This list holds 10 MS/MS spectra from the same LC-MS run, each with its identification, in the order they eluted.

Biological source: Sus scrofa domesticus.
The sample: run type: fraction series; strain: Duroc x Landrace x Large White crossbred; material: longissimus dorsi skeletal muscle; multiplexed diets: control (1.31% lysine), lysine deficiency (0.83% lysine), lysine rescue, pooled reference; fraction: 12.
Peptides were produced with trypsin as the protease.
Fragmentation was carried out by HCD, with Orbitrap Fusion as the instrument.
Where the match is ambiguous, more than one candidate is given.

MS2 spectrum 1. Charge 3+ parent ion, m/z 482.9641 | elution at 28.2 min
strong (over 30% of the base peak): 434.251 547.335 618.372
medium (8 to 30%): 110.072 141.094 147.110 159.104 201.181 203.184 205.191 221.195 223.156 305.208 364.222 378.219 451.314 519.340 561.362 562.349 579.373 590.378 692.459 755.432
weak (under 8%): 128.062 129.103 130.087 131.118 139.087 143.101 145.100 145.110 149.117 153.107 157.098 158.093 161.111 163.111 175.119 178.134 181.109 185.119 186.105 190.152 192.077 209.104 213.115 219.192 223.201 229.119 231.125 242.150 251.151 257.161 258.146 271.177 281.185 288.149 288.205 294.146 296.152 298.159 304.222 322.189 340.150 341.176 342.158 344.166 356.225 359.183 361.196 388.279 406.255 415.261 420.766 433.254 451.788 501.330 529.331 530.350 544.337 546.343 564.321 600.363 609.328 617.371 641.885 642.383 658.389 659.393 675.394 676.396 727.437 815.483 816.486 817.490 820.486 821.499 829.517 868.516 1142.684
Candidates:
- (itraq8)-ELAHIQK(itraq8) - high, 99%
Theoretical neutral mass: 1445.8816 Da
Explained intensity: 60%
Residues the ladder does not order: none
Explained peaks: 110.07 [H immonium]; 181.11 [int. AH-CO]; 209.10 [int. AH]; 223.16 [int. HI-CO]; 242.15 [int. IQ]; 251.15 [int. HI]; 378.22 [b4(2+)]; 406.26 [a1]; 415.26 [y4(2+)]; 434.25 [b1]; 451.31 [y1]; 519.34 [a2]; 529.33 [b2-H2O]; 547.34 [b2]; 561.36 [y2-H2O]; 562.35 [y2-NH3]; 579.37 [y2]; 590.38 [a3]; 600.36 [b3-H2O]; 618.37 [b3]; 692.46 [y3]; 727.44 [a4]; 755.43 [b4]; 829.52 [y4]; 868.52 [b5]

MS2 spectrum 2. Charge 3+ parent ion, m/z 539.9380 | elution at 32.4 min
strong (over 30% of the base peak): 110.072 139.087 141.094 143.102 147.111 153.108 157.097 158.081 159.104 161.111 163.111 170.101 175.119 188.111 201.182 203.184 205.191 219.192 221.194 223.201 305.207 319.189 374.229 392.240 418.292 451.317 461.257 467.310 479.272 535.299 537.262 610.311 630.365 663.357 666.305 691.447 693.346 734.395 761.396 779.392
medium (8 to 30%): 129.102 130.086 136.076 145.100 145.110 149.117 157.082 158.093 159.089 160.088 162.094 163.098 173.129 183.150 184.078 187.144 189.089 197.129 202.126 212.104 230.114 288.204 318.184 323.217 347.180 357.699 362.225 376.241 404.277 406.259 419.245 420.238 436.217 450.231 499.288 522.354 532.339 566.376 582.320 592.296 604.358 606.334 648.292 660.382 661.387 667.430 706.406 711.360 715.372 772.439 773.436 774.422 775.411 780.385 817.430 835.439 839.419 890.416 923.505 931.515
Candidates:
- (itraq8)-SSMTQLESSTSR - high, 99%
Theoretical neutral mass: 1616.7983 Da
Explained intensity: 20%
Residues the ladder does not order: S9-S11
Explained peaks: 158.09 [y1-NH3]; 175.12 [y1]; 392.24 [b1]; 450.23 [y4]; 461.26 [b2-H2O]; 479.27 [b2]; 537.26 [y5]; 582.32 [a3]; 592.30 [b3-H2O]; 610.31 [b3]; 648.29 [y6-H2O]; 666.31 [y6]; 693.35 [b4-H2O]; 711.36 [b4]; 779.39 [y7]; 839.42 [b5]; 890.42 [y8-NH3]

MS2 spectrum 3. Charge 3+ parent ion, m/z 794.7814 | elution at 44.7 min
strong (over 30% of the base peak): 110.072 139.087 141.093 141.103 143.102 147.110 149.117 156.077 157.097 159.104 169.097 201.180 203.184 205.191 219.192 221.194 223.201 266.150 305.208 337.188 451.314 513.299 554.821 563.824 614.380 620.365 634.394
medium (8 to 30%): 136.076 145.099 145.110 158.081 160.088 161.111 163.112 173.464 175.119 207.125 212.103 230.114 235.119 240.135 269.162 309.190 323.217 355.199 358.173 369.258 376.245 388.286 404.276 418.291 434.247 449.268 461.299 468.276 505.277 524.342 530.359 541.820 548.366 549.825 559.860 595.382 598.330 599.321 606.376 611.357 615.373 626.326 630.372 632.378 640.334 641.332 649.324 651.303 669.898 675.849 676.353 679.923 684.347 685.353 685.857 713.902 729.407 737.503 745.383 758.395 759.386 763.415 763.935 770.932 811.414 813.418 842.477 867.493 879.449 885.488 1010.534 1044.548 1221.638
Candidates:
- (itraq8)-K(itraq8)C(cam)QTLVSDIDYK(itraq8) - high, 99%
Theoretical neutral mass: 2381.3393 Da
Explained intensity: 19%
Residues the ladder does not order: S7-D8
Explained peaks: 136.08 [Y immonium]; 305.21 [whole tag]; 369.26 [b1(2+)]; 449.27 [b2(2+)]; 451.31 [y1]; 513.30 [b3(2+)]; 554.82 [b4-H2O(2+)]; 563.82 [b4(2+)]; 611.36 [b5-H2O(2+)]; 614.38 [y2]; 620.37 [b5(2+)]; 669.90 [b6(2+)]; 729.41 [y3]; 737.50 [b1]; 770.93 [b8(2+)]; 842.48 [y4]; 1044.55 [y6]

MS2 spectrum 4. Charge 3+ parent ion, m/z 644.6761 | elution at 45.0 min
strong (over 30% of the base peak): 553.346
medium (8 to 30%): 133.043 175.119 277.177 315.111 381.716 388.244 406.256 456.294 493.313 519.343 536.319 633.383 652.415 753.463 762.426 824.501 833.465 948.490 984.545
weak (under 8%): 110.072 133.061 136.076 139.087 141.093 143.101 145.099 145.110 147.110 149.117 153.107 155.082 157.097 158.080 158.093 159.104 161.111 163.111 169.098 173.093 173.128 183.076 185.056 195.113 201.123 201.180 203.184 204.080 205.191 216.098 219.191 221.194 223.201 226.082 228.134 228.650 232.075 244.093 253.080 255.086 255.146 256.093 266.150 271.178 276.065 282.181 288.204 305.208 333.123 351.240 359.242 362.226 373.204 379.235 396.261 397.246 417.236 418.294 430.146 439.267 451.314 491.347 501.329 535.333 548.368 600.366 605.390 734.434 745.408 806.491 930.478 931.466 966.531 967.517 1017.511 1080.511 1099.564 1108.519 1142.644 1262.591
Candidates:
- (itraq8)-TLNEADC(cam)ATVPPAIR - high, 99%
Theoretical neutral mass: 1931.0089 Da
Explained intensity: 71%
Residues the ladder does not order: none
Explained peaks: 133.04 [C(cam) immonium]; 145.10 [int. AT-CO]; 155.08 [int. AT-H2O]; 158.09 [y1-NH3]; 169.10 [int. PA]; 173.09 [int. AT]; 173.13 [int. TV-CO]; 175.12 [y1]; 195.11 [int. PP]; 201.12 [int. TV]; 204.08 [int. C(cam)A-CO]; 216.10 [int. NE-CO]; 226.08 [int. NE-H2O]; 228.13 [int. LN]; 228.65 [y4(2+)]; 232.08 [int. C(cam)A]; 244.09 [int. NE]; 266.15 [int. PPA]; 271.18 [y2-NH3]; 276.07 [int. DC(cam)]; 277.18 [y5(2+)]; 282.18 [int. PAI]; 288.20 [y2]; 315.11 [int. C(cam)AT-H2O]; 333.12 [int. C(cam)AT]; 359.24 [y3]; 379.24 [int. PPAI]; 406.26 [b1]; 439.27 [y4-NH3]; 456.29 [y4]; 491.35 [a2]; 501.33 [b2-H2O]; 519.34 [b2]; 536.32 [y5-NH3]; 553.35 [y5]; 605.39 [a3]; 633.38 [b3]; 652.42 [y6]; 734.43 [a4]; 745.41 [b4-NH3]; 753.46 [y7]; 762.43 [b4]; 806.49 [y8-H2O]; 824.50 [y8]; 833.47 [b5]; 930.48 [b6-H2O]; 931.47 [b6-NH3]; 948.49 [b6]; 966.53 [y9-H2O]; 967.52 [y9-NH3]; 984.55 [y9]; 1099.56 [y10]; 1108.52 [b7]; 1262.59 [b9-H2O]

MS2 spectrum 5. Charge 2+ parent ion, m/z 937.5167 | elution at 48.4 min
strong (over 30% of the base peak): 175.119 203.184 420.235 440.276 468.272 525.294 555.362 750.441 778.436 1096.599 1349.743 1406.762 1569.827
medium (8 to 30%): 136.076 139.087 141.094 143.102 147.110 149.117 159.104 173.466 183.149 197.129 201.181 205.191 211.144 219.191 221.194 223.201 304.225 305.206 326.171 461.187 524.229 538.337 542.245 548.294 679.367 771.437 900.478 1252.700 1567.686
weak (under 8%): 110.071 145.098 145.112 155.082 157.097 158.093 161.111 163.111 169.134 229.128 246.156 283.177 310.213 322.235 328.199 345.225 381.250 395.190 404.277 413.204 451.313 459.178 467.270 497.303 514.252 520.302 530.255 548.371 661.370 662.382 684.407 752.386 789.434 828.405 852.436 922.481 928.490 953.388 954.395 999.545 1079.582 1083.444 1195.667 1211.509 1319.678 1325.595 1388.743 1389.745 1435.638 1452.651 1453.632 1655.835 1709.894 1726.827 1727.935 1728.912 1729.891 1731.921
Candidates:
- (itraq8)-YGPGVPVESEPIVAR - high, 99%
Theoretical neutral mass: 1873.0252 Da
Explained intensity: 58%
Residues the ladder does not order: P11-I12
Explained peaks: 136.08 [Y immonium]; 155.08 [int. GP]; 157.10 [int. GV]; 158.09 [y1-NH3]; 169.13 [int. VP-CO]; 175.12 [y1]; 183.15 [int. PI-CO]; 197.13 [int. VP]; 211.14 [int. PI]; 229.13 [y2-NH3]; 246.16 [y2]; 310.21 [int. PIV]; 326.17 [int. PVE]; 328.20 [y3-NH3]; 345.23 [y3]; 381.25 [int. PIVA]; 413.20 [int. PVES]; 440.28 [a1]; 468.27 [b1]; 497.30 [a2]; 525.29 [b2]; 538.34 [y5-NH3]; 542.25 [int. PVESE]; 555.36 [y5]; 679.37 [b4]; 684.41 [y6]; 750.44 [a5]; 771.44 [y7]; 778.44 [b5]; 900.48 [y8]; 999.55 [y9]; 1079.58 [y10-NH3]; 1096.60 [y10]; 1195.67 [y11]; 1252.70 [y12]; 1319.68 [b10]; 1349.74 [y13]; 1388.74 [y14-H2O]; 1389.75 [y14-NH3]; 1406.76 [y14]

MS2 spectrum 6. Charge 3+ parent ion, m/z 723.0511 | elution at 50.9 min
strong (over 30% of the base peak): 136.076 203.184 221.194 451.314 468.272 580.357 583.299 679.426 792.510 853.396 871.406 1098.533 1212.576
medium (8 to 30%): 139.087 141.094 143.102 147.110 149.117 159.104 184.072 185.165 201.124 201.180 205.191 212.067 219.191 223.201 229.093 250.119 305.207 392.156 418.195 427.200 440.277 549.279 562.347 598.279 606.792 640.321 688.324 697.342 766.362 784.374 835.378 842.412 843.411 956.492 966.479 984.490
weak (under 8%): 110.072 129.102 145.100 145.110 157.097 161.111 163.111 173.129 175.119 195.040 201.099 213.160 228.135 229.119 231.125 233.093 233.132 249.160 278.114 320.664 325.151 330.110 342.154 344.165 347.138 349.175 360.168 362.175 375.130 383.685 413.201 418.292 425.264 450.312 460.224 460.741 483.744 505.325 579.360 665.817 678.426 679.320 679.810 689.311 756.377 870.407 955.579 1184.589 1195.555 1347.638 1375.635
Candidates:
- (itraq8)-YDGGSSINNYIVEK(itraq8) - high, 99%
Theoretical neutral mass: 2166.1418 Da
Explained intensity: 62%
Residues the ladder does not order: none
Explained peaks: 136.08 [Y immonium]; 173.13 [int. SI-CO]; 185.17 [int. IV-CO]; 201.10 [int. NN-CO]; 201.12 [int. SI]; 213.16 [int. IV]; 228.14 [int. IN]; 229.09 [int. NN]; 229.12 [int. VE]; 250.12 [int. NY-CO]; 278.11 [int. NY]; 392.16 [int. NNY]; 440.28 [a1]; 451.31 [y1]; 468.27 [b1]; 562.35 [y2-H2O]; 580.36 [y2]; 583.30 [b2]; 640.32 [b3]; 679.43 [y3]; 697.34 [b4]; 756.38 [a5]; 766.36 [b5-H2O]; 784.37 [b5]; 792.51 [y4]; 843.41 [a6]; 853.40 [b6-H2O]; 871.41 [b6]; 955.58 [y5]; 956.49 [a7]; 966.48 [b7-H2O]; 984.49 [b7]; 1098.53 [b8]; 1195.56 [b9-NH3]; 1212.58 [b9]; 1347.64 [a10]; 1375.64 [b10]

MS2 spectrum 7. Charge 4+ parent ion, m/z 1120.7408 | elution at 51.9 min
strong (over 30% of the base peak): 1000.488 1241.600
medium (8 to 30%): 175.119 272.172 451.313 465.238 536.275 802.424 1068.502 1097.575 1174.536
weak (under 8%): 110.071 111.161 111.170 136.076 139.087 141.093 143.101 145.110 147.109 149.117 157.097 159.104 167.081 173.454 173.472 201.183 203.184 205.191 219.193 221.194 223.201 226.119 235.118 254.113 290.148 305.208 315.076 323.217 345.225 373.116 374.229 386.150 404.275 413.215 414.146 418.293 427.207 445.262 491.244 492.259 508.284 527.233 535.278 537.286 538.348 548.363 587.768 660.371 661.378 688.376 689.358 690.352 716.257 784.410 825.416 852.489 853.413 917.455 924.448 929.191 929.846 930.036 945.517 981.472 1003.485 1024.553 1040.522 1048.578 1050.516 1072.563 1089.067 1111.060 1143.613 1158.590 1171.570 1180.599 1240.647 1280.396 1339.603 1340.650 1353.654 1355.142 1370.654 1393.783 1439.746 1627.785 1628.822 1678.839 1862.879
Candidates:
- (itraq8)-C(cam)APGYAGSPSSPGGSC(cam)QEC(cam)EC(cam)DPHGSLPVPC(cam)DPVTGIC(cam)R - fairly high, 90%
Theoretical neutral mass: 4478.9060 Da
Explained intensity: 29%
Residues the ladder does not order: P3-G4, P9-S11, P12-H24, G25-L27, P28-V29, P30-C31, P33-C38
Explained peaks: 110.07 [H immonium]; 136.08 [Y immonium]; 175.12 [y1]; 226.12 [int. APG]; 373.12 [int. C(cam)DP]; 465.24 [b1]; 508.28 [a2]; 536.28 [b2]; 587.77 [y10(2+)]; 690.35 [b4]; 784.41 [y7-H2O]; 802.42 [y7]; 825.42 [a5]; 853.41 [b5]; 917.46 [y8]; 924.45 [b6]; 981.47 [b7]; 1050.52 [b8-H2O]; 1068.50 [b8]; 1174.54 [y10]; 1339.60 [b11]; 1353.65 [y12-NH3]; 1370.65 [y12]; 1627.79 [y15]

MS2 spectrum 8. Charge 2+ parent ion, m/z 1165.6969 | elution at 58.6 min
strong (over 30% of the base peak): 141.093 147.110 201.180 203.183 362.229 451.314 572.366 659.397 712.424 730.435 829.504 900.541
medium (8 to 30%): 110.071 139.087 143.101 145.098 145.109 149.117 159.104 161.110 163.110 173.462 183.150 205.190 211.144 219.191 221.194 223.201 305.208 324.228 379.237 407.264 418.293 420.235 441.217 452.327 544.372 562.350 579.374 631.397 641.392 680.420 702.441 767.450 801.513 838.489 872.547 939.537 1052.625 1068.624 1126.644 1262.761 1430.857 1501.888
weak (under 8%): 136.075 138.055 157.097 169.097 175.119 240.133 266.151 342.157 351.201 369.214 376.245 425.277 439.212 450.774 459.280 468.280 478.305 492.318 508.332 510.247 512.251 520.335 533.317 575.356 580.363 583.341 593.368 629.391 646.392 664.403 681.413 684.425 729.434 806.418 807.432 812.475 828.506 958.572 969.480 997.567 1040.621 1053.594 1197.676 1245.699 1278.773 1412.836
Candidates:
- (itraq8)-GPLSAVAPAPLLTASTQK(itraq8) - high, 99%
Theoretical neutral mass: 2329.3831 Da
Explained intensity: 57%
Residues the ladder does not order: P8-A9, P10-L11
Explained peaks: 169.10 [int. AP]; 183.15 [int. PL-CO]; 211.14 [int. PL]; 240.13 [int. APA]; 266.15 [int. PAP]; 324.23 [int. PLL]; 362.23 [b1]; 369.21 [int. PLSA]; 451.31 [y1]; 459.28 [b2]; 468.28 [int. PLSAV]; 492.32 [int. PAPLL]; 544.37 [a3]; 562.35 [y2-NH3]; 572.37 [b3]; 579.37 [y2]; 583.34 [int. PLLTAS]; 641.39 [b4-H2O]; 659.40 [b4]; 680.42 [y3]; 702.44 [a5]; 712.42 [b5-H2O]; 730.44 [b5]; 767.45 [y4]; 801.51 [a6]; 829.50 [b6]; 838.49 [y5]; 872.55 [a7]; 900.54 [b7]; 939.54 [y6]; 1052.63 [y7]; 1068.62 [b9]; 1262.76 [y9]; 1278.77 [b11]; 1412.84 [y11-H2O]; 1430.86 [y11]; 1501.89 [y12]

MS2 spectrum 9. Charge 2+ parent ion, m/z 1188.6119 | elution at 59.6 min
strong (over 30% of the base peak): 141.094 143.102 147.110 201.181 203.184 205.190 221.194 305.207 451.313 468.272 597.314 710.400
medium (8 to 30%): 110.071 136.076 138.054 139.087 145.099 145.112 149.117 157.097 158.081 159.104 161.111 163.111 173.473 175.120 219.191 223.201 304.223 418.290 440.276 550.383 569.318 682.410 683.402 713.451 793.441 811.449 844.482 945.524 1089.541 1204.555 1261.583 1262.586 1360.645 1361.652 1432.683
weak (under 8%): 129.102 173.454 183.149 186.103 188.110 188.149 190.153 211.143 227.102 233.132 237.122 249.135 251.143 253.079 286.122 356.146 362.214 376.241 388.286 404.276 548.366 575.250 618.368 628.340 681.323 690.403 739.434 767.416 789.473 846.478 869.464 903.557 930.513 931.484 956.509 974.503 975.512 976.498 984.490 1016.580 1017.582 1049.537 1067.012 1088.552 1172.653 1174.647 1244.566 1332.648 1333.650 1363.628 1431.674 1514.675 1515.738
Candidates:
- (itraq8)-YEITYDDGVATMYVK(itraq8) - high, 99%
Theoretical neutral mass: 2375.2180 Da
Explained intensity: 49%
Residues the ladder does not order: none
Explained peaks: 129.10 [int. GV-CO]; 136.08 [Y immonium]; 157.10 [int. GV]; 305.21 [whole tag]; 440.28 [a1]; 451.31 [y1]; 468.27 [b1]; 550.38 [y2]; 569.32 [a2]; 597.31 [b2]; 682.41 [a3]; 710.40 [b3]; 713.45 [y3]; 793.44 [b4-H2O]; 811.45 [b4]; 844.48 [y4]; 945.52 [y5]; 956.51 [b5-H2O]; 974.50 [b5]; 975.51 [b5 isotope]; 1016.58 [y6]; 1017.58 [y6 isotope]; 1089.54 [b6]; 1172.65 [y8]; 1204.56 [b7]; 1261.58 [b8]; 1262.59 [b8 isotope]; 1332.65 [a9]; 1333.65 [a9 isotope]; 1360.65 [b9]; 1361.65 [b9 isotope]; 1431.67 [b10]

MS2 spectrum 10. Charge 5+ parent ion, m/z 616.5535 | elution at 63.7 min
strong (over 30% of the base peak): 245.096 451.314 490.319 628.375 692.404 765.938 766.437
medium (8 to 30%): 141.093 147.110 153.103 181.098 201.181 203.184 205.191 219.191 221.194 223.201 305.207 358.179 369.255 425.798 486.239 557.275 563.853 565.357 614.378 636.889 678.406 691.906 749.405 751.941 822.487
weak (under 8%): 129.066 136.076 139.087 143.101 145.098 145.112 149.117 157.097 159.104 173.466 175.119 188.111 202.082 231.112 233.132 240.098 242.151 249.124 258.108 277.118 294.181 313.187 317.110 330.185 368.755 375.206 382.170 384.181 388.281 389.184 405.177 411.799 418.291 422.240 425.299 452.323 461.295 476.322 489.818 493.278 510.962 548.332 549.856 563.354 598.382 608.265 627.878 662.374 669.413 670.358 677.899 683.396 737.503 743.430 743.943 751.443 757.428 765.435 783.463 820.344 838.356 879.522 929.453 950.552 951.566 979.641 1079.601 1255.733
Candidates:
- (itraq8)-K(itraq8)IEFEQFLPM(ox)LQAISNNK(itraq8) - high, 99%
Theoretical neutral mass: 3077.7352 Da
Explained intensity: 57%
Residues the ladder does not order: P9-Q12, S15-N16
Explained peaks: 202.08 [int. SN]; 240.10 [int. EQ-H2O]; 242.15 [int. LQ]; 245.10 [int. PM(ox)]; 258.11 [int. EQ]; 277.12 [int. EF]; 313.19 [int. LQA]; 358.18 [int. LPM(ox)]; 369.26 [b1(2+)]; 375.21 [y4-NH3(2+)]; 389.18 [int. M(ox)LQ]; 405.18 [int. FEQ]; 425.80 [b2(2+)]; 451.31 [y1]; 490.32 [b3(2+)]; 548.33 [y2-NH3]; 557.28 [int. PM(ox)LQA]; 563.85 [b4(2+)]; 565.36 [y2]; 628.38 [b5(2+)]; 662.37 [y3-NH3]; 670.36 [int. PM(ox)LQAI]; 683.40 [b6-H2O(2+)]; 692.40 [b6(2+)]; 737.50 [b1]; 749.41 [y4-NH3]; 757.43 [b7-NH3(2+)]; 765.94 [b7(2+)]; 766.44 [y4]; 822.49 [b8(2+)]; 879.52 [y5]; 950.55 [y6]; 979.64 [b3]; 1255.73 [b5]